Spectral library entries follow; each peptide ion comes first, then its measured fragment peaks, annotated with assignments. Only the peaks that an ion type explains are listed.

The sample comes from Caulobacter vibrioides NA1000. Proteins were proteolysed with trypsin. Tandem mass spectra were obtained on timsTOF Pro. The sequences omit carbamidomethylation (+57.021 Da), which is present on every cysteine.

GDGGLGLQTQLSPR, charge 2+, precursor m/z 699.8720
1398.730 [49.05] [precursor]
999.555 [83.59] [y9]
942.535 [11.09] [y8]
829.451 [100.00] [y7]
680.331 [17.75] [b8-18]
600.344 [23.44] [y5]
556.823 [11.09] [y10(2+)]
552.277 [27.05] [b7-18]
472.282 [9.01] [y4]
439.193 [17.65] [b6-18]
400.180 [9.01] [b5]
382.175 [8.53] [b5-18]
359.203 [40.41] [y3]
285.155 [6.60] [int(GGLG)]
272.171 [17.31] [y2]
228.133 [7.04] [int(GGL)]
P(correct): 99%